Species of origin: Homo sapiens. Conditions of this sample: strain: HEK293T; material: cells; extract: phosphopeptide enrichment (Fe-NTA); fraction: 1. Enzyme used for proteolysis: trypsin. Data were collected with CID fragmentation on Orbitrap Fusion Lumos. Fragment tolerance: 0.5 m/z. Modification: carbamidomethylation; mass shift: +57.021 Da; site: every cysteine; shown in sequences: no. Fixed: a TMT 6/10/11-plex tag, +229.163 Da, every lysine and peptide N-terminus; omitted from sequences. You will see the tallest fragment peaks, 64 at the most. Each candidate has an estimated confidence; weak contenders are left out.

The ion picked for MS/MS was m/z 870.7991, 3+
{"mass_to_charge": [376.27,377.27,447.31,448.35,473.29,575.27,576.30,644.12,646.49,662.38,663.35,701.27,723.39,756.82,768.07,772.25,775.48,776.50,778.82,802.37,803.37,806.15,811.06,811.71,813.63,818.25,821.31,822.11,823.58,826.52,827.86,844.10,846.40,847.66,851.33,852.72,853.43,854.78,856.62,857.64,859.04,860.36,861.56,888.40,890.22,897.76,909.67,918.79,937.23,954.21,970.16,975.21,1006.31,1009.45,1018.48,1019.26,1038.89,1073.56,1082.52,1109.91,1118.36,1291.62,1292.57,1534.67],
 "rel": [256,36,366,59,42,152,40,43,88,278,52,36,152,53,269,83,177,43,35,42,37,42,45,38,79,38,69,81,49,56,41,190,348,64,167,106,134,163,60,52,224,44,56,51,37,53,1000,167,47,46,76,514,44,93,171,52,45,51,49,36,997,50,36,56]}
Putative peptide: LENS[+79.9663]PVENVTAASTLLSQAK
ID confidence: 90%
PTMs: phosphorylation on S4 | Intensity explained: 66% | Bonds covered: 7 of 19 | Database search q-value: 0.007 | From protein: N-acetyltransferase ESCO1 (ESCO1, Q5FWF5) | Residues: 520-539 | Order taken from the database: L1-V9, T10-A12, S13-L15
Fragment assignments: 909.67 b15-H2O++, 1118.36 b19++, 975.21 b16++, 447.31 y2, 662.38 y4, 768.07 b12++, 376.27 y1, 775.48 y5, 1018.48 b17++, 918.79 b15++, 851.33 b6-H3PO4, 575.27 y3, 723.39 b11-H2O++, 1009.45 b17-H2O++, 646.49 b9++, 448.35 y2 isotope, 1534.67 b12, 663.35 y4 isotope, 1073.56 b18-H2O++, 1291.62 b9, 1082.52 b18++, 776.50 y5 isotope, 802.37 b13-H2O++, 576.30 y3 isotope, 377.27 y1 isotope, 1292.57 b9 isotope